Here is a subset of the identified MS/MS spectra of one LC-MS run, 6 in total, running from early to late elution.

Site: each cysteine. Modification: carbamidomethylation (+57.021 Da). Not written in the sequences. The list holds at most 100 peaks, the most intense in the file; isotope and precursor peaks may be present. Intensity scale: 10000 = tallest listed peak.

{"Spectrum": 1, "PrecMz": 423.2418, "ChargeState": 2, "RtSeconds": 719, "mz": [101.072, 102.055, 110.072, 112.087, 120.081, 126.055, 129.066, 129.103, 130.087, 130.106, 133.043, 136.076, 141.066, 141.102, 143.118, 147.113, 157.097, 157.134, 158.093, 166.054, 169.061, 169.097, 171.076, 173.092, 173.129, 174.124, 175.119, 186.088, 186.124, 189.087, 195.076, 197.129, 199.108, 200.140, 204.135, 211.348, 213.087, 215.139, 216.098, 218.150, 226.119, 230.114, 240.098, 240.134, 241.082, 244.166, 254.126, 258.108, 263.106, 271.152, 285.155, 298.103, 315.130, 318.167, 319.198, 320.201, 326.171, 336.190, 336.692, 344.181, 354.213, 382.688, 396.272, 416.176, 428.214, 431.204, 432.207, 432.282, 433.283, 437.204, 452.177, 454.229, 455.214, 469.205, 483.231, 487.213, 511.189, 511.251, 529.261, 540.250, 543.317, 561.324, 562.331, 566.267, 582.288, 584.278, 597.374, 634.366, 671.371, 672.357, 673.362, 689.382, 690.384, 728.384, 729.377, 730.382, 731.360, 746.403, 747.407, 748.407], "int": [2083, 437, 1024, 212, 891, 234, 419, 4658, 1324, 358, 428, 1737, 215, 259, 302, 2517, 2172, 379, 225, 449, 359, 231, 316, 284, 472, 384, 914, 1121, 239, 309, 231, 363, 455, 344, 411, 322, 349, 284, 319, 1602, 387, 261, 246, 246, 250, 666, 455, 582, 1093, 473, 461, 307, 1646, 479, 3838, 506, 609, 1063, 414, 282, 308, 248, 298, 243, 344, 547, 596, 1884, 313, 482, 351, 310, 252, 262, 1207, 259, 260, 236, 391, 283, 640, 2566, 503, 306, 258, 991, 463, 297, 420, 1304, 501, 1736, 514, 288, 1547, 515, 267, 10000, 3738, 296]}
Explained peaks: y1 at 147.11; y2 at 218.15; y3 at 319.20; y4 at 432.28; y5 at 561.32; y6 at 689.38; y7 at 746.40; b2 at 157.10; b3 at 285.16; y1-NH3 at 130.09; y2-H2O at 200.14; y5-H2O at 543.32; y6-H2O at 671.37; y6-NH3 at 672.36; y6-H2O²⁺ at 336.19; y7-NH3 at 729.38; a2 at 129.10; int GQ-CO at 158.09; int TA at 173.09; int GQ at 186.09; int IT-H2O at 197.13; int IT at 215.14; int QE-CO at 230.11; int QE-H2O at 240.10; int QE at 258.11; int GQE at 315.13; int EIT-H2O at 326.17; int EIT at 344.18; int GQEI at 428.21; Q immonium at 101.07; E immonium at 102.06; a2 iso1 at 130.11; y3 iso1 at 320.20; y6-H2O²⁺ iso1 at 336.69; y4 iso1 at 433.28; y5 iso1 at 562.33; y6-NH3 iso1 at 673.36; y6 iso1 at 690.38; y7-NH3 iso1 at 730.38; y7 iso1 at 747.41; y7 iso2 at 748.41
Shortlist:
* VGQEITAK (99%)
PTMs: none; Theoretical neutral mass: 844.4654 Da; Matched intensity: 68%; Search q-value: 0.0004; Protein match: Uncharacterized protein LOC116290858 (LOC116290858, A0A6P8HMF3); Observed mass: 844.469 Da; Order taken from the database: none

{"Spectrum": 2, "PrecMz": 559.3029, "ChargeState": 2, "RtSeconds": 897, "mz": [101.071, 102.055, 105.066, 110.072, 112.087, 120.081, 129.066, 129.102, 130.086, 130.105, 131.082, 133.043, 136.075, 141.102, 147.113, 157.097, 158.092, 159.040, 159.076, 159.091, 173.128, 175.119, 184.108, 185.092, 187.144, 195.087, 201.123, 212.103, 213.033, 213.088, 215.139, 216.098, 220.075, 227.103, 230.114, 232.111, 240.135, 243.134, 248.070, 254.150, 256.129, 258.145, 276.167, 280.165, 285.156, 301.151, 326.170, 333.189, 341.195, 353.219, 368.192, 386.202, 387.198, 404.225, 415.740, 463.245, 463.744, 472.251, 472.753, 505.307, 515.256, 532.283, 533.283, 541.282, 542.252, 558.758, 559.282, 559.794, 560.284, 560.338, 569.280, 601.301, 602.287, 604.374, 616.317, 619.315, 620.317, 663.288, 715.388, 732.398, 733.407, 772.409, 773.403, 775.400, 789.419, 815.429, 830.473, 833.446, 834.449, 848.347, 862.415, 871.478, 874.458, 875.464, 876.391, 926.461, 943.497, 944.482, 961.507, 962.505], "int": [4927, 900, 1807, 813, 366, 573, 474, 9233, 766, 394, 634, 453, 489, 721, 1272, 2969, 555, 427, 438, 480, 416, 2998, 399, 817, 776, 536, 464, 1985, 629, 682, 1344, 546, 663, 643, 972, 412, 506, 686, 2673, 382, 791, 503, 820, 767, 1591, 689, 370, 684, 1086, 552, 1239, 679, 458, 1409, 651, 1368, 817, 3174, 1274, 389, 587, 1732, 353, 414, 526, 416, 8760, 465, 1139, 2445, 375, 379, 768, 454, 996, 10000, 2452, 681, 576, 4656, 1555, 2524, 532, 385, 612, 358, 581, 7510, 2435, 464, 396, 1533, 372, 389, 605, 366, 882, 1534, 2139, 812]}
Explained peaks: y1 at 175.12; y2 at 276.17; y3 at 404.23; y4 at 532.28; y5 at 619.32; y6 at 732.40; y7 at 833.45; y8 at 961.51; b2 at 157.10; b3 at 285.16; b4 at 386.20; y1-NH3 at 158.09; y3-NH3 at 387.20; y4-NH3 at 515.26; y5-H2O at 601.30; y5-NH3 at 602.29; y7-H2O at 815.43; y8-NH3 at 944.48; y8-H2O²⁺ at 472.25; b4-H2O at 368.19; b9-NH3 at 926.46; a2 at 129.10; int LS-CO at 173.13; int TL-CO at 187.14; int LS at 201.12; int QT-H2O at 212.10; int TL at 215.14; int SQ at 216.10; int QT at 230.11; Q immonium at 101.07; R-NH3 immonium at 112.09; a2 iso1 at 130.11; y8-H2O²⁺ iso1 at 472.75; y4 iso1 at 533.28; y5 iso1 at 620.32; y6 iso1 at 733.41; y7 iso1 at 834.45; y8 iso1 at 962.51
Shortlist:
* GVQTLSQQTR (99%)
PTMs: none; Theoretical neutral mass: 1116.5887 Da; Matched intensity: 58%; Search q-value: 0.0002; Protein match: Hemicentin-1-like (LOC116304112, A0A6P8IRY4); Observed mass: 1116.591 Da; Order taken from the database: G1-V2

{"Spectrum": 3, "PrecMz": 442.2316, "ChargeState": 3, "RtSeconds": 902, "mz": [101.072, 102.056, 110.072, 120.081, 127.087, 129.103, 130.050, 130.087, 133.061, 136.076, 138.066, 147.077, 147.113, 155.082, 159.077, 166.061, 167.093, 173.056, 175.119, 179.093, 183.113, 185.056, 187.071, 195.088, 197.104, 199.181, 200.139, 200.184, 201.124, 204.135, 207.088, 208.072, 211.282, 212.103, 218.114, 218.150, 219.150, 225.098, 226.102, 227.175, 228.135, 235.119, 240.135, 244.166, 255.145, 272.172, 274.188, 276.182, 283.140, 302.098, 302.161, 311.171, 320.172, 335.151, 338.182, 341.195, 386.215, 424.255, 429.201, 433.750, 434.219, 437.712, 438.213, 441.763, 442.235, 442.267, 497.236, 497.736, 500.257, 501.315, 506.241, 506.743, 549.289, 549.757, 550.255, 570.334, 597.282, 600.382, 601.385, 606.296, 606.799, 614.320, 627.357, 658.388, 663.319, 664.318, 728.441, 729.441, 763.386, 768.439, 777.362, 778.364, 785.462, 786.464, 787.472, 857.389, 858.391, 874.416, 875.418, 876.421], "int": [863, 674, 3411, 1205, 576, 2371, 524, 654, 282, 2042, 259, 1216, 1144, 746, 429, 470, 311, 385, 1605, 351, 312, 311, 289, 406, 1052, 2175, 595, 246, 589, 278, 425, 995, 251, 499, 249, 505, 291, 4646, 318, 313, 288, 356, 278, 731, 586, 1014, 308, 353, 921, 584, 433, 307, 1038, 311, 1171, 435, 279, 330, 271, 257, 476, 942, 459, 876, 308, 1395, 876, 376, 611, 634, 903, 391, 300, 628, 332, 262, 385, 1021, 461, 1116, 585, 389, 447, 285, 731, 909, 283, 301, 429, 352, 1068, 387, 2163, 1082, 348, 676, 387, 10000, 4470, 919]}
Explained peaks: y1 at 175.12; y2 at 272.17; y3 at 386.22; y4 at 500.26; y5 at 663.32; y6 at 777.36; y7 at 874.42; y7²⁺ at 437.71; y8²⁺ at 506.24; y9²⁺ at 549.76; y10²⁺ at 606.30; b2 at 227.18; y2-NH3 at 255.15; y7-NH3 at 857.39; y7-NH3²⁺ at 429.20; a2 at 199.18; int ISH-H2O at 320.17; int ISH at 338.18; H immonium at 110.07; Y immonium at 136.08; a2 iso1 at 200.18; y7²⁺ iso1 at 438.21; y8²⁺ iso1 at 506.74; y9²⁺ iso1 at 550.26; y10²⁺ iso1 at 606.80; y6 iso1 at 778.36; y7-NH3 iso1 at 858.39; y7 iso1 at 875.42; y7 iso2 at 876.42
Shortlist:
* IISHPNYNNPR (99%)
PTMs: none; Theoretical neutral mass: 1323.6684 Da; Matched intensity: 46%; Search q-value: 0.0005; Observed mass: 1323.673 Da; Order taken from the database: none

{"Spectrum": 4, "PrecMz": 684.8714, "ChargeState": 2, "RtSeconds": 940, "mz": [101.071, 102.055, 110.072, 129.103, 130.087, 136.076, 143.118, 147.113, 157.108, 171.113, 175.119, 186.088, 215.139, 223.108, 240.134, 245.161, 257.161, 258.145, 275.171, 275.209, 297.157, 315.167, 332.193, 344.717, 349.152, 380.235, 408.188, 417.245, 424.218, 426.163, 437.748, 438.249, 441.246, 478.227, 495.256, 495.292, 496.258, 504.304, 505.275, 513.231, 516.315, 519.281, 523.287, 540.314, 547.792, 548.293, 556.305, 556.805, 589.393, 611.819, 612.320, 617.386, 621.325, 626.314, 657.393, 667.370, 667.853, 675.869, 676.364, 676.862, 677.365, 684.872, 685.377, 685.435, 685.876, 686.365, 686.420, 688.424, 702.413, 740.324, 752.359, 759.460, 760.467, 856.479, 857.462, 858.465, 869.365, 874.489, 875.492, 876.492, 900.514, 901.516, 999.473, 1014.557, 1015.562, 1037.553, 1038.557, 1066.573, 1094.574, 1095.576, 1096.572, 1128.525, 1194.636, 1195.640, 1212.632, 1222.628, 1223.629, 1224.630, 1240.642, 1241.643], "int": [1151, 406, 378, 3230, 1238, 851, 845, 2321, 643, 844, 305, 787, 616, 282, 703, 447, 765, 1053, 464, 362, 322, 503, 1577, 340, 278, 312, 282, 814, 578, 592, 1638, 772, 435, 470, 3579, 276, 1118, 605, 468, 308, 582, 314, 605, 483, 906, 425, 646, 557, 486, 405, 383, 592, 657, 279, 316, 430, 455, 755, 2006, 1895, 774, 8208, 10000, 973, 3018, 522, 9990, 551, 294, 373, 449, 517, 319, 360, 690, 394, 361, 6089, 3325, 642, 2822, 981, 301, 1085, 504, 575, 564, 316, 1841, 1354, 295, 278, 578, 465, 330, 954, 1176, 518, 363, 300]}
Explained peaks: y1 at 147.11; y2 at 275.17; y3 at 332.19; y4 at 495.26; y7 at 752.36; y11 at 1212.63; b4 at 504.30; b5 at 617.39; b6 at 688.42; b6²⁺ at 344.72; b7 at 759.46; b7²⁺ at 380.24; b8 at 874.49; b8²⁺ at 437.75; b9 at 1037.55; b9²⁺ at 519.28; b10 at 1094.57; b10²⁺ at 547.79; b11 at 1222.63; b11²⁺ at 611.82; y1-H2O at 129.10; y1-NH3 at 130.09; y2-H2O at 257.16; y2-NH3 at 258.15; y3-NH3 at 315.17; y4-NH3 at 478.23; y8-H2O²⁺ at 424.22; y11-H2O at 1194.64; b8-H2O at 856.48; b8-NH3 at 857.46; a5 at 589.39; a10 at 1066.57; prec-H2O²⁺ at 675.87; prec-NH3²⁺ at 676.36; prec²⁺ at 684.87; int GQ at 186.09; int YGQ at 349.15; Q immonium at 101.07; H immonium at 110.07; Y immonium at 136.08; b8²⁺ iso1 at 438.25; y4 iso1 at 496.26; b10²⁺ iso1 at 548.29; b11²⁺ iso1 at 612.32; prec-NH3²⁺ iso1 at 676.86; prec-NH3²⁺ iso2 at 677.37; prec²⁺ iso1 at 685.38; prec²⁺ iso2 at 685.88; b7 iso1 at 760.47; b8-NH3 iso1 at 858.47; b8 iso1 at 875.49; b8 iso2 at 876.49; b9 iso1 at 1038.56; b10 iso1 at 1095.58; b10 iso2 at 1096.57; y11-H2O iso1 at 1195.64; b11 iso1 at 1223.63; b11 iso2 at 1224.63
Shortlist:
* RPLHIAADYGQK (99%)
PTMs: none; Theoretical neutral mass: 1367.7310 Da; Matched intensity: 70%; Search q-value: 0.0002; Protein match: Myotrophin-like (LOC116286781, A0A6P8GY91); Observed mass: 1367.728 Da; Order taken from the database: P2-H4

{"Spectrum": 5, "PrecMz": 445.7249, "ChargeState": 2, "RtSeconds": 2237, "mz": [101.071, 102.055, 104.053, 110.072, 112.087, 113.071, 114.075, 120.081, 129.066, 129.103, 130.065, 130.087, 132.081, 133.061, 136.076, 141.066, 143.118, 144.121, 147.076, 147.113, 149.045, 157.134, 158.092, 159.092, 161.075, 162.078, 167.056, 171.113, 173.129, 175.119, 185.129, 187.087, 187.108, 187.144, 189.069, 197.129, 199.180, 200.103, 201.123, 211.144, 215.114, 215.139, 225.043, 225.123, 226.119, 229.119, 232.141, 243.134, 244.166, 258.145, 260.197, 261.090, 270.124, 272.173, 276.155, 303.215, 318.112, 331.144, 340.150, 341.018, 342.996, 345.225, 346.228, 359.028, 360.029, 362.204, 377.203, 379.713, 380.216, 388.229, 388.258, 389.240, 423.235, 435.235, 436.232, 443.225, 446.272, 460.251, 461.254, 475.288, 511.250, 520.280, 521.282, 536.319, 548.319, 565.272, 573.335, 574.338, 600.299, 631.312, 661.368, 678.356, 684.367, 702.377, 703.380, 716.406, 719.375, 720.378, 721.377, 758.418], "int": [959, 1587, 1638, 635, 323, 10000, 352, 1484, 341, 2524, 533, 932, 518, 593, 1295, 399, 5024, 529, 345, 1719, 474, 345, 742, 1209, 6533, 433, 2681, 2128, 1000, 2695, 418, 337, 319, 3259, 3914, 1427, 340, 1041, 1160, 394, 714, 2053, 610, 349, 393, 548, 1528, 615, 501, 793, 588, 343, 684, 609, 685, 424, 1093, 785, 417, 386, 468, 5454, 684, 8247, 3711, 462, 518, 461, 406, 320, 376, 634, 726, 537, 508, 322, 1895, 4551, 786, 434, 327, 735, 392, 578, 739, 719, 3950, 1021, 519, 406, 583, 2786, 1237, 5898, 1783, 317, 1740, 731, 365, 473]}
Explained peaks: y1 at 175.12; y2 at 232.14; y3 at 345.23; y4 at 460.25; y5 at 573.34; y6 at 702.38; b2 at 189.07; b3 at 318.11; y1-NH3 at 158.09; y2-NH3 at 215.11; y4-NH3 at 443.23; y6-H2O at 684.37; a2 at 161.08; E immonium at 102.06; M immonium at 104.05; R-NH3 immonium at 112.09; a2 iso1 at 162.08; y3 iso1 at 346.23; y4 iso1 at 461.25; y5 iso1 at 574.34; y6 iso1 at 703.38
Shortlist:
* GMEIDLGR (99%)
PTMs: none; Theoretical neutral mass: 889.4328 Da; Matched intensity: 35%; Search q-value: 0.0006; Protein match: beta-N-acetylhexosaminidase (LOC116300351, A0A6P8IF06); Observed mass: 889.435 Da; Order taken from the database: G1-M2

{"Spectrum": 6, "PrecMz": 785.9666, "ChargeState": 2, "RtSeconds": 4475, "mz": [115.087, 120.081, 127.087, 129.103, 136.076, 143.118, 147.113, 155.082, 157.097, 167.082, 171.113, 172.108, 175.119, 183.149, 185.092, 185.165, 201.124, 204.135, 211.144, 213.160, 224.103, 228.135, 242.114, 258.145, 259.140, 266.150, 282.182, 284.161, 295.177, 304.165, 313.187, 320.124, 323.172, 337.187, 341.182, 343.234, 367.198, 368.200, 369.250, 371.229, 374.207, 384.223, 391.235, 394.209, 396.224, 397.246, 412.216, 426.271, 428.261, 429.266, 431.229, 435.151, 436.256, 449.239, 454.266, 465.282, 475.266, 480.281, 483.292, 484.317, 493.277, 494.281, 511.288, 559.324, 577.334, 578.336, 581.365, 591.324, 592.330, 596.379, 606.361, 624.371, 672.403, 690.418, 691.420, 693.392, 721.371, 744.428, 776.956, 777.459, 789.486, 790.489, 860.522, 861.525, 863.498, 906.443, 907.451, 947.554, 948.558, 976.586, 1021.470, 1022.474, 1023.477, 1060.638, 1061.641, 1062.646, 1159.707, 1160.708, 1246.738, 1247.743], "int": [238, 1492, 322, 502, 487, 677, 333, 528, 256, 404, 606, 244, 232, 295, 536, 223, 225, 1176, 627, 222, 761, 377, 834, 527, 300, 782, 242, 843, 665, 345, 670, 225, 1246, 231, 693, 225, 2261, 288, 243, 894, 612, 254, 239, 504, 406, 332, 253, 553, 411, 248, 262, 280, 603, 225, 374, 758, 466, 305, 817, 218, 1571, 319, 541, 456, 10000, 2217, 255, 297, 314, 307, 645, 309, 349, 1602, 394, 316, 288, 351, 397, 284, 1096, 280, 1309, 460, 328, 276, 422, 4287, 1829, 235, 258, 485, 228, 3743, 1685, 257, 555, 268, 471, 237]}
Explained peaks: y1 at 147.11; y2 at 204.14; y3 at 367.20; y4 at 480.28; y5 at 577.33; y6 at 690.42; y7 at 789.49; y8 at 860.52; y9 at 947.55; y10 at 1060.64; y11 at 1159.71; y12 at 1246.74; y13²⁺ at 672.40; b2 at 171.11; b3 at 228.14; b5 at 412.22; b6 at 511.29; b7 at 624.37; y1-H2O at 129.10; b5-H2O at 394.21; b6-H2O at 493.28; b7-H2O at 606.36; b8-H2O at 693.39; b10-H2O at 863.50; b11-H2O at 976.59; a2 at 143.12; a5 at 384.22; a6 at 483.29; a7 at 596.38; prec-H2O²⁺ at 776.96; int GP-CO at 127.09; int GP at 155.08; int PS-CO at 157.10; int PS-H2O at 167.08; int IP-CO at 183.15; int PS at 185.09; int VI-CO at 185.17; int IS at 201.12; int IP at 211.14; int VI at 213.16; int GPS-H2O at 224.10; int GPS at 242.11; int SAV at 258.15; int PSV-H2O at 266.15; int PSV at 284.16; int GPSV at 341.18; int VISA at 371.23; int PLY at 374.21; int PSVI at 397.25; int PLYG at 431.23; Y immonium at 136.08; y3 iso1 at 368.20; b6-H2O iso1 at 494.28; y5 iso1 at 578.34; y6 iso1 at 691.42; prec-H2O²⁺ iso1 at 777.46; y7 iso1 at 790.49; y8 iso1 at 861.53; y9 iso1 at 948.56; y10 iso1 at 1061.64; y10 iso2 at 1062.65; y11 iso1 at 1160.71; y12 iso1 at 1247.74
Shortlist:
* GLGPSVISAVIPLYGK (99%)
PTMs: none; Theoretical neutral mass: 1569.9130 Da; Matched intensity: 79%; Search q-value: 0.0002; Protein match: Uncharacterized protein LOC116295095 (LOC116295095, A0A6P8I1A2); Observed mass: 1569.919 Da; Order taken from the database: G1-L2

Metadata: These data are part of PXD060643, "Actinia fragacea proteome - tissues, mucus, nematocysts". This one is from Actinia fragacea. Sample details: extract: SDT buffer protein extract, trypsin digest. The proteins underwent trypsin digestion. Acquisition: HCD on Q Exactive HF.